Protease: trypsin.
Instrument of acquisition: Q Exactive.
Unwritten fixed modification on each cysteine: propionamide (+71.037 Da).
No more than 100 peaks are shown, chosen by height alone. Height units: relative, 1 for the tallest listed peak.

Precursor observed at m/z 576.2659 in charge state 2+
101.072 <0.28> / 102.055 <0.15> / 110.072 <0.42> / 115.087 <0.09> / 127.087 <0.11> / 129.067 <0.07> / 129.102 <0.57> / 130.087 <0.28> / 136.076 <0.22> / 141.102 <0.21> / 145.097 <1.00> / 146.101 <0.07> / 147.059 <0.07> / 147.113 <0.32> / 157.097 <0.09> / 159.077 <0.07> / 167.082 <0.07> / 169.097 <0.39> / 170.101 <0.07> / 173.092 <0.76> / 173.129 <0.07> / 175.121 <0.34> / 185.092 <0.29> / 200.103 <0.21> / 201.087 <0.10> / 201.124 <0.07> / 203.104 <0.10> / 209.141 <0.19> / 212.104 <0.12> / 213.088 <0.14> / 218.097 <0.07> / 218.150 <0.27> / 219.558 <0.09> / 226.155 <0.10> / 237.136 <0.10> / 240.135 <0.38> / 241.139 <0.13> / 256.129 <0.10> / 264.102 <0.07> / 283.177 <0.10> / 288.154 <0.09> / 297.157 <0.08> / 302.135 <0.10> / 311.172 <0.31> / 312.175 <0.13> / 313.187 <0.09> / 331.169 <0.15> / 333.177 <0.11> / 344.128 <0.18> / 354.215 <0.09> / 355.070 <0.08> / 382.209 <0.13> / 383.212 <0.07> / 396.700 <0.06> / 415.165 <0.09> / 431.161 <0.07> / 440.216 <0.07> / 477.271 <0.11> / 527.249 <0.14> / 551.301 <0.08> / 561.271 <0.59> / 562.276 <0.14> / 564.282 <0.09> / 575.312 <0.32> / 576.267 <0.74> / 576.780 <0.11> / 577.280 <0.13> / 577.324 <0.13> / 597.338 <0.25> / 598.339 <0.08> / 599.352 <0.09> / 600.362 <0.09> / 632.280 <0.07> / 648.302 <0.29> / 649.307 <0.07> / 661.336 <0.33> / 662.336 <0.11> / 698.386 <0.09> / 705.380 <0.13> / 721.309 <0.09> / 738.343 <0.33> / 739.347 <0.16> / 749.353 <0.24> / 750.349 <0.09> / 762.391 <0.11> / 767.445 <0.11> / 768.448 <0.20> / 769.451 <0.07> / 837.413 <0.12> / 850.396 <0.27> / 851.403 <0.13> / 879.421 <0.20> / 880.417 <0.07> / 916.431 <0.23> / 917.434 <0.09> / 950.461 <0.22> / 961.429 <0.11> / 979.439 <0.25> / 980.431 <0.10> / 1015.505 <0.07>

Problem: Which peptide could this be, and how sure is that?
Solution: {"TAETTSPMDAK": "confident, 99%"}

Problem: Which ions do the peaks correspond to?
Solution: E immonium 102.055, y1-H2O 129.102, y1-NH3 130.087, a2 145.097, a2 iso1 146.101, y1 147.113, b2 173.092, y2-NH3 201.124, y2 218.150, b3 302.135, y3 333.177, int. PMD 344.128, int. PMDA 415.165, int. SPMD 431.161, y5 561.271, y5 iso1 562.276, precursor++ 576.267, y6 648.302, y6 iso1 649.307, y7 749.353, y8 850.396, y8 iso1 851.403, y9-H2O 961.429, y9 979.439

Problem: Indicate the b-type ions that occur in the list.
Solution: b2 and b3.

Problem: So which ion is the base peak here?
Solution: The peak at m/z 145.097 is a2: the first 2 residues (TA), charge 1+, minus CO.